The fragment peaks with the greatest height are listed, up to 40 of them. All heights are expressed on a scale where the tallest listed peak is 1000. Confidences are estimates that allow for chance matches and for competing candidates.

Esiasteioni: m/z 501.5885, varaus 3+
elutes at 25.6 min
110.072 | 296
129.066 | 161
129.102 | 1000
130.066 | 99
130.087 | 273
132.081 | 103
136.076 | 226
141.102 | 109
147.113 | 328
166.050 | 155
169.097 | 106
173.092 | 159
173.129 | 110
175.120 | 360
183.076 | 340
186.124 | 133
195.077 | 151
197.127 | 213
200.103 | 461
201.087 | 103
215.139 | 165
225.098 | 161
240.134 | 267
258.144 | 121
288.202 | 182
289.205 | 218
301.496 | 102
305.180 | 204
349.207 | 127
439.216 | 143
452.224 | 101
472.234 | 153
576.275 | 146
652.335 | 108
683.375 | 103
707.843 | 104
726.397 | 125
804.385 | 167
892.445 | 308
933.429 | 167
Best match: AQIEKEVEHYEK, 0.99
Elemental formula: C66H103N17O23 | Calculated mass: 1501.7413 Da | Backbone bonds with an ion: 6 of 11 | Precursor neutral mass: 1501.744 Da
Explained peaks: {"147.11": "y1 +K", "439.22": "y3 +YE", "576.28": "y4 +H", "804.39": "y6 +VE", "933.43": "y7 +E", "652.34": "y10^2 +IEK", "200.10": "b2 +AQ", "129.10": "y1-H2O", "130.09": "y1-NH3", "258.14": "y2-H2O", "130.07": "y2-NH3^2", "707.84": "y11-NH3^2", "183.08": "b2-NH3", "110.07": "immonium H", "136.08": "immonium Y"}

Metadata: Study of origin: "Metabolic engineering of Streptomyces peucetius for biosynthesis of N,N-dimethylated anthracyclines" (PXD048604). Taxon: Streptomyces peucetius subsp. caesius. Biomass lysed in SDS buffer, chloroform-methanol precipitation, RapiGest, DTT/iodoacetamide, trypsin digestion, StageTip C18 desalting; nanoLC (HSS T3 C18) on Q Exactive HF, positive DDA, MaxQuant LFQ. Protease for the digest: trypsin. Instrument = Q Exactive HF; fragmentation = HCD.